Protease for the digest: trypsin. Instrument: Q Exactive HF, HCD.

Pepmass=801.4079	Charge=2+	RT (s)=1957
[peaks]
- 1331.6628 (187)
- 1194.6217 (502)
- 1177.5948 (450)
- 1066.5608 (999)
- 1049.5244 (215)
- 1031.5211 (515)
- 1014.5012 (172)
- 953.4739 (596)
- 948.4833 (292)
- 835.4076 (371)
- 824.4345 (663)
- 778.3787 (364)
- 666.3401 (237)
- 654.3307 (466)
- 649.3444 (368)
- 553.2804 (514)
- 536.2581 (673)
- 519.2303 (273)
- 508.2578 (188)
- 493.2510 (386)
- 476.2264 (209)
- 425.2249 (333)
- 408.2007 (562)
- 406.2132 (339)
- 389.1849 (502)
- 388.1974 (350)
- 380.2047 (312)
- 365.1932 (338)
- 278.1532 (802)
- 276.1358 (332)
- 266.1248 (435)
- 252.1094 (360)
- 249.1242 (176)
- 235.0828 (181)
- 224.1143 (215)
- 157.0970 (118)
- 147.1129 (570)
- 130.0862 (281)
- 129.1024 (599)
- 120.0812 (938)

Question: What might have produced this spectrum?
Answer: (carb)-LNHQLEGLTFQMK - 0.90

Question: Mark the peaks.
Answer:
1066.5608 y9+
120.0812 imm(F)
278.1532 y2+
536.2581 b4+
824.4345 y7+
129.1024 a1+
953.4739 y8+
147.1129 y1+
408.2007 b3+
1031.5211 b9-H2O+
553.2804 y4+
1194.6217 y10+
389.1849 y3-NH3+
654.3307 y5+
1177.5948 y10-NH3+
266.1248 internal-HQ
493.2510 internal-NHQL
835.4076 b7+
649.3444 b5+
778.3787 b6+
252.1094 internal-NH
406.2132 y3+
276.1358 internal-FQ
380.2047 a3+
948.4833 b8+
130.0862 y1-NH3+
519.2303 b4-NH3+
666.3401 y11++
224.1143 internal-NH-CO
1049.5244 b9+
1331.6628 y11+
249.1242 internal-TF
157.0970 b1+

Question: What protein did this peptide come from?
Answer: Apolipoprotein A-IV (APOA4, P06727), residues 234 to 246.